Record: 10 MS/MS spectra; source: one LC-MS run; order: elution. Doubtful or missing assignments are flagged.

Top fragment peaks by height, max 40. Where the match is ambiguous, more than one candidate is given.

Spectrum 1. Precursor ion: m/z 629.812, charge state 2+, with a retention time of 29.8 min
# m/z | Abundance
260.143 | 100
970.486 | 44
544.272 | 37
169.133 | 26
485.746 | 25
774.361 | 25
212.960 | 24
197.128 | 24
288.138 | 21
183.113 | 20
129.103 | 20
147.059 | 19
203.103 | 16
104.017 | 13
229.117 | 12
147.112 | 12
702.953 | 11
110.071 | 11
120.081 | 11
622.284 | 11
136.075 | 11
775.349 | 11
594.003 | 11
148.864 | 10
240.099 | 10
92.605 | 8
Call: C[+71.0371]LPVTEPENGK with an M+1 precursor
Assignment confidence: highly likely
Cleavages seen: 4 of 10
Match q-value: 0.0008
Taxon: Bos taurus
Ions assigned:
a2	260.14
y9	970.49
y5	544.27
PV-CO internal	169.13
y9^2+	485.75
y7	774.36
PV internal	197.13
b2	288.14
y1-H2O	129.10
a1	147.06
y1	147.11

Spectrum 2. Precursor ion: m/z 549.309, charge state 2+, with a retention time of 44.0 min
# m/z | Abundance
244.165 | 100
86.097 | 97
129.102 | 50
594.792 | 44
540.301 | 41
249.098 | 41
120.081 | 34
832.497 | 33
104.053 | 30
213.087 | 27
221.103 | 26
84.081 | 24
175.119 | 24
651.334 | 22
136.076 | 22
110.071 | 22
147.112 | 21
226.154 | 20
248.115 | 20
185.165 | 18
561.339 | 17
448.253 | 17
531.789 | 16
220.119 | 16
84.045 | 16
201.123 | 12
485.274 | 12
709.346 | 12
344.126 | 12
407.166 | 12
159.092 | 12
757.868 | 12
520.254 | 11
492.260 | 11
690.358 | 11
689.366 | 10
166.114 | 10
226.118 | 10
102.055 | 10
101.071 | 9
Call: QHGTILGFPK
Assignment confidence: almost certain
Cleavages seen: 6 of 9
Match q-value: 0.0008
Taxon: Bos taurus
Ions assigned:
y2	244.17
imm. L/I	86.10
y1-H2O	129.10
parent-H2O^2+	540.30
b2-NH3	249.10
imm. F	120.08
y8	832.50
imm. K-NH3	84.08
imm. H	110.07
y1	147.11
y2-H2O	226.15
b2-H2O	248.12
y5	561.34
y4	448.25
imm. Q-NH3	84.05
y9^2+	485.27
b4-NH3	407.17
b5-NH3	520.25
b7-NH3	690.36
b7-H2O	689.37
a1	101.07

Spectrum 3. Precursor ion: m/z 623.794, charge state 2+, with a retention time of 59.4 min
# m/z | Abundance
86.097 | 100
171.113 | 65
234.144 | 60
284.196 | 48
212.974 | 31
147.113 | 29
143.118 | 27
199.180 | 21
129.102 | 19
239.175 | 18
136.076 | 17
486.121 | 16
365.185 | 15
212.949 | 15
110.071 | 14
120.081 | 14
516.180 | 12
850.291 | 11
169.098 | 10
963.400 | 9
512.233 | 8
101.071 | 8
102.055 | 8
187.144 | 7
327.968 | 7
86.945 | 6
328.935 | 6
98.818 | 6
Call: VALLGGGYC[+47.9847]MSK
Assignment confidence: highly likely
Cleavages seen: 6 of 11
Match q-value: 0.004
Taxon: Bos taurus
Ions assigned:
imm. L/I	86.10
b2	171.11
y2	234.14
b3	284.20
y1	147.11
a2	143.12
y1-H2O	129.10
imm. Y	136.08
y3	365.19
y4	516.18
y9	963.40

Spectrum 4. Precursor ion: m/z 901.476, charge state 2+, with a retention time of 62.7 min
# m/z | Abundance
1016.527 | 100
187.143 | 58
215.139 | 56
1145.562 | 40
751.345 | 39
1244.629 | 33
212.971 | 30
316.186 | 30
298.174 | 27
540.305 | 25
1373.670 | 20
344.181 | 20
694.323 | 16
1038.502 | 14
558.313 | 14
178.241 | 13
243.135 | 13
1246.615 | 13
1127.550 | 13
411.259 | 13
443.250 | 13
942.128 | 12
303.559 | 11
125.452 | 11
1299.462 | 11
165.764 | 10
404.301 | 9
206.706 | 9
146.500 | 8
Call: not identified

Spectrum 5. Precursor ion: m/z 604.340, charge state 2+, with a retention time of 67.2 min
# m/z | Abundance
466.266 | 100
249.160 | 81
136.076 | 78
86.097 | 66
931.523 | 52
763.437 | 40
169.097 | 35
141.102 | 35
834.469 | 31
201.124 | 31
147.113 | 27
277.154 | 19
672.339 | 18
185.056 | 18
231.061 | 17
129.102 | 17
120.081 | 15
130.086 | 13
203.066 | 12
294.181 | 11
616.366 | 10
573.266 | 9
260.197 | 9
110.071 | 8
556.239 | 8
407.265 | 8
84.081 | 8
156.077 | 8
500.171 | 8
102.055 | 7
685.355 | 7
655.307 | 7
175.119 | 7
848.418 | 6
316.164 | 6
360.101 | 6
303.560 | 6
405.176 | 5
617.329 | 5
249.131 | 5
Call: YLPAFE[+14.0157]NVLK
Assignment confidence: highly likely
Cleavages seen: 6 of 9
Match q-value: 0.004
Ions assigned:
y8^2+	466.27
a2	249.16
imm. Y	136.08
imm. L/I	86.10
y8	931.52
y6	763.44
PA internal	169.10
PA-CO internal	141.10
y7	834.47
y1	147.11
b2	277.15
PAFE[+14.0157]NV internal	672.34
y1-H2O	129.10
imm. F	120.08
y1-NH3	130.09
y5	616.37
PAFE[+14.0157]N internal	573.27
y2	260.20
imm. K-NH3	84.08
PAF internal	316.16
FE[+14.0157]N internal	405.18

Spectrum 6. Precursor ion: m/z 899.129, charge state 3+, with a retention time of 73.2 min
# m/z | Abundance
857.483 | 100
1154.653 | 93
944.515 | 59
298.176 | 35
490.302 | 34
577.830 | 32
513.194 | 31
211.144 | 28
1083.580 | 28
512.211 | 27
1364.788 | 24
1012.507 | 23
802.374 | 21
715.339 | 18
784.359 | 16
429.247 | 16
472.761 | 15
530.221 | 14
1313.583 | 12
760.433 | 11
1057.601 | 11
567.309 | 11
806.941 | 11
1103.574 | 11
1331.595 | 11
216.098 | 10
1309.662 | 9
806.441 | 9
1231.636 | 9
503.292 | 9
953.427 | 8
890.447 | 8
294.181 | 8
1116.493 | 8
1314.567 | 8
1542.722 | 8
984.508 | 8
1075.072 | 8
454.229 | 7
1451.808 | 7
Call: NTN[+0.9840]AGAPPGTAYQSPLPLSPGSLSAVAR
Assignment confidence: more likely than not
Alternatives: N[+0.9840]TNAGAPPGTAYQSPLPLSPGSLSAVAR [less likely]
The site of the modification is ambiguous.
Ions assigned, assuming the first:
y9	857.48
y12	1154.65
y10	944.52
SPL internal	298.18
y12^2+	577.83
b6-NH3	513.19
PL internal	211.14
y22^2+	1083.58
b6-H2O	512.21
y14	1364.79
y9^2+	429.25
y10^2+	472.76
b6	530.22
b14-H2O	1313.58
y8	760.43
y11	1057.60
b14	1331.60
b2	216.10
y26-H2O^2+	1231.64
y5	503.29
b11	953.43
b12	1116.49
b14-NH3	1314.57
y22-NH3^2+	1075.07
y15	1451.81

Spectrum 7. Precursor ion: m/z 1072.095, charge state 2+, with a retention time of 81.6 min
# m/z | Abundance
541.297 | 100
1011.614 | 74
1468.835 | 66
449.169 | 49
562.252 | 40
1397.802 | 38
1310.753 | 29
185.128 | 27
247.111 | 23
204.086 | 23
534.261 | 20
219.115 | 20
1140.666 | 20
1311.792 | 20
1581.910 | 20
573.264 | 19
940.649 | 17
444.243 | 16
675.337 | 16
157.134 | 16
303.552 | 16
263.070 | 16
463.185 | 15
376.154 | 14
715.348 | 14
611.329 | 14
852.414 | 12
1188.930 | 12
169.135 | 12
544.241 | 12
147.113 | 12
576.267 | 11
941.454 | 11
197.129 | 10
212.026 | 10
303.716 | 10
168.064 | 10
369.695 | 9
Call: M[+15.9949]VSDLIASGIQ[+0.9840]PLQNLSVLK
Assignment confidence: highly likely
Cleavages seen: 9 of 19
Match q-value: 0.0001
Taxon: Bos taurus
Ions assigned:
y9	1011.61
y14	1468.84
b4	449.17
b5	562.25
y13	1397.80
y12	1310.75
IA internal	185.13
b2	247.11
a5	534.26
a2	219.12
y10	1140.67
y15	1581.91
b6	675.34
IA-CO internal	157.13
b5-H2O	544.24
y1	147.11

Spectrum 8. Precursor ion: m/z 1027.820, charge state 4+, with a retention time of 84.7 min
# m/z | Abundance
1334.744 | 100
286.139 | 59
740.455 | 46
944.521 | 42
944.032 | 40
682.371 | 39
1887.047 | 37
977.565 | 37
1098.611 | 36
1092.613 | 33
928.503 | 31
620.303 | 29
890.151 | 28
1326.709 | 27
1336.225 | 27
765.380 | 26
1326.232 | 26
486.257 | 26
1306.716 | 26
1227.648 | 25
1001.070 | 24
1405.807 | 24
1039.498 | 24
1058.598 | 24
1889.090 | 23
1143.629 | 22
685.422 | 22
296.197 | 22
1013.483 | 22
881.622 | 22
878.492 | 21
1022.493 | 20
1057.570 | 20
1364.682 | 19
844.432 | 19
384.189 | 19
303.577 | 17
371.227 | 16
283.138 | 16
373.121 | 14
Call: VADLSPVPVVLYSVPANTGLDLPVDAVVTLSQHPNIVGIK with an M+1 precursor
Assignment confidence: less likely
Alternatives: VADLSPVPVVLYSVPAN[+0.9840]TGLDLPVDAVVTLSQHPNIVGIK [less likely]
Ions assigned, assuming the first:
y26^2+	1334.74
b3	286.14
y7	740.46
y18^2+	944.03
b7	682.37
y18	1887.05
b10	977.57
y10	1092.61
y26^3+	890.15
y26-NH3^2+	1326.23
b5	486.26
y12	1306.72
y13	1405.81
VPV internal	296.20
b9	878.49
AVVT internal	371.23
PAN internal	283.14

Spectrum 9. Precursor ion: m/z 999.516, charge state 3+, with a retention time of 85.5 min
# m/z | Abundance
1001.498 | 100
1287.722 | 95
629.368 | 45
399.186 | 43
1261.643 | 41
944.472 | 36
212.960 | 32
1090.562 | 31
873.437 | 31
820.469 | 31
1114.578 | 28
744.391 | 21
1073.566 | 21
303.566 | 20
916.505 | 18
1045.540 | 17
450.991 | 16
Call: EVIFNSLLC[+71.0371]PSVDFVFLGAEDGGQVLR with an M+1 precursor
Assignment confidence: highly likely
Cleavages seen: 9 of 26
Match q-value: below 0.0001
Taxon: Bos taurus
Ions assigned:
y10	1001.50
y6	629.37
PSVD internal	399.19
y12	1261.64
y9	944.47
b9	1090.56
y8	873.44
y11	1114.58
y7	744.39
b8	916.51

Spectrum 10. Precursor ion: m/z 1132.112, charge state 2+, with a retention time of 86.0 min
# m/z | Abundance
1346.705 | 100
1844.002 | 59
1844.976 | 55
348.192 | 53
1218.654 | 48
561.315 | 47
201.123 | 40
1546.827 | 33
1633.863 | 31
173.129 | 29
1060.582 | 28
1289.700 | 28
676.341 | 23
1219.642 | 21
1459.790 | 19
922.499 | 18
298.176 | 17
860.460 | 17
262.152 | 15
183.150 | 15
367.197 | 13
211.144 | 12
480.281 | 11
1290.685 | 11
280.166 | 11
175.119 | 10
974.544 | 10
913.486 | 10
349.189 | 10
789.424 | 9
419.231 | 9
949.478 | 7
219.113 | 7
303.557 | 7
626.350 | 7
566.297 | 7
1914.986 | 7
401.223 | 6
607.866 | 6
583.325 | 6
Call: TVFAPLSSLGASASLALDWLSR with an M+1 precursor
Assignment confidence: almost certain
Cleavages seen: 16 of 21
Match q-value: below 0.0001
Taxon: Bos taurus
Ions assigned:
y13	1346.71
y18	1844.00
b3	348.19
y11	1218.65
y4	561.32
b2	201.12
y15	1546.83
y16	1633.86
a2	173.13
y9	1060.58
y12	1289.70
y5	676.34
y14	1459.79
y18^2+	922.50
PLS internal	298.18
y7	860.46
y2	262.15
PL-CO internal	183.15
PL internal	211.14
PLS-H2O internal	280.17
y1	175.12
y18-H2O^2+	913.49
y6	789.42
b4	419.23
FA internal	219.11
b4-H2O	401.22

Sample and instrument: Taxonomy: Bos taurus. Sample details: strain: German Holstein; material: kidney cortex and medulla; medium: total mixed ration, 15% crude protein. Enzyme used for proteolysis: trypsin. What were the spectra measured on? Q Exactive HF.